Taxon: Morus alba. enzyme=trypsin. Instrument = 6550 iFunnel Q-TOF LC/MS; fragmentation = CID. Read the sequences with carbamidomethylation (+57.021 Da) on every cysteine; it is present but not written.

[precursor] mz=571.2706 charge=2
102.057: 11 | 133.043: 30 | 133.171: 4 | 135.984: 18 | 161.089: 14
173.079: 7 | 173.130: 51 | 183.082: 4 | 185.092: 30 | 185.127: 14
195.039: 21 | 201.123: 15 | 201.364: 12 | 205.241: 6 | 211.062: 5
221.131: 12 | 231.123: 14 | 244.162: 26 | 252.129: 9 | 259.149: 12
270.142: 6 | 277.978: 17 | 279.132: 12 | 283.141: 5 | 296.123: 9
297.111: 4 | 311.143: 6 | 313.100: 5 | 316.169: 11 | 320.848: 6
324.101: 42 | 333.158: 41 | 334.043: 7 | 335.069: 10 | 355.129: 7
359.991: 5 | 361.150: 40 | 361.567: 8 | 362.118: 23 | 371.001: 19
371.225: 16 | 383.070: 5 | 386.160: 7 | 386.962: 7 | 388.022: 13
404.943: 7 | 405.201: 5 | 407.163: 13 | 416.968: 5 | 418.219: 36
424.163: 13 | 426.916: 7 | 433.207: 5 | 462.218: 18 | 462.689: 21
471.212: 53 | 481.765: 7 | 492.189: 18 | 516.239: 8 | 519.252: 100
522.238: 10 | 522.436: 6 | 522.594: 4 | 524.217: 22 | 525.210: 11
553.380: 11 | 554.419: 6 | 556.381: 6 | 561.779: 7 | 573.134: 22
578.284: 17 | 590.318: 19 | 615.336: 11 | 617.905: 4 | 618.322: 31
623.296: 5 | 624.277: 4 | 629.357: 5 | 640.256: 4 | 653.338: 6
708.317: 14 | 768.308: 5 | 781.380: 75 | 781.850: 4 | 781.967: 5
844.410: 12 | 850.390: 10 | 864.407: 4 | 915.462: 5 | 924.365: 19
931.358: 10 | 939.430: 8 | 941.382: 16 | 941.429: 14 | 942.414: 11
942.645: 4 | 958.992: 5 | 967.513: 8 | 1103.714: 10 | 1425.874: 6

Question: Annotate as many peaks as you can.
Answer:
- 405.201: y3 +ETR
- 519.252: y5 +GG
- 618.322: y6 +V
- 781.380: y7 +Y
- 941.429: y8 +C
- 471.212: y8²⁺
- 201.123: b2 +SL
- 361.150: b3 +C
- 524.217: b4 +Y
- 623.296: b5 +V
- 462.689: y8-NH3²⁺
- 173.130: a2
- 333.158: a3
- 133.043: imm. C(cam)

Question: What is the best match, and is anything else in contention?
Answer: SLCYVGGETR
Confidence: almost certain

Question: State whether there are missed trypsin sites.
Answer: There are none.

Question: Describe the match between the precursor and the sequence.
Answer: We calculate m/z 571.2690, so the error is +2.9 ppm.

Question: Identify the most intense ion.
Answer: For m/z 519.252, the assignment is y5: the last 5 residues (GGETR), charge 1+.

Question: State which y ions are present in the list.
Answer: y3, y5, y6, y7 and y8.